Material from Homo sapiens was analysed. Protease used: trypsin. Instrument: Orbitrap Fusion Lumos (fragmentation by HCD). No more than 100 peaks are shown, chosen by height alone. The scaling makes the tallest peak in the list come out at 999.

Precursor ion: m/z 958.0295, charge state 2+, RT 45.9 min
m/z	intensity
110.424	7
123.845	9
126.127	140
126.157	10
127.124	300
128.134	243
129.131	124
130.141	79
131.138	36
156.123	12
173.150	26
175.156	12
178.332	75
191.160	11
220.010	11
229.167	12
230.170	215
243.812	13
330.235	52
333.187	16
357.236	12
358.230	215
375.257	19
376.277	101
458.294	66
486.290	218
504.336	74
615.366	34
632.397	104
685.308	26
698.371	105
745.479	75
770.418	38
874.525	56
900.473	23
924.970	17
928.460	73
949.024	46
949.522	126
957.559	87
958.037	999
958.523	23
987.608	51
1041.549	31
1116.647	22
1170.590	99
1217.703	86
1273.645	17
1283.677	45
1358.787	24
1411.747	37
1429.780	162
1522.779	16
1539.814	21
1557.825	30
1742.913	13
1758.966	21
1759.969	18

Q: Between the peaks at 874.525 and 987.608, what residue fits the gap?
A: The observed gap, 113.083, agrees with the residue mass of leucine or isoleucine (L/I), 113.084.

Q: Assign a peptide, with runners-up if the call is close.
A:
* (+229.16)-QQPDTELEIQQK(+229.16) [confident]

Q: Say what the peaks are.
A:
376.277 y1
504.336 y2
632.397 y3
745.479 y4
874.525 y5
987.608 y6
1116.647 y7
1217.703 y8
1429.780 y10
1557.825 y11
358.230 b1
486.290 b2
698.371 b4
928.460 b6
1041.549 b7
1170.590 b8
1283.677 b9
1411.747 b10
615.366 y3-17
770.418 y11-18(2+)
1522.779 b11-17
330.235 a1
458.294 a2
949.024 prec-18(2+)
949.522 prec-17(2+)
958.037 prec(2+)
685.308 int PDTELE
230.170 tag ion
126.127 reporter
127.124 reporter
128.134 reporter
129.131 reporter
130.141 reporter
131.138 reporter

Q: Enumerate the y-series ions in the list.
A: y1, y2, y3, y4, y5, y6, y7, y8, y10 and y11.

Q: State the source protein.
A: Isoleucine--tRNA ligase, mitochondrial (IARS2, Q9NSE4), residues 79 to 90.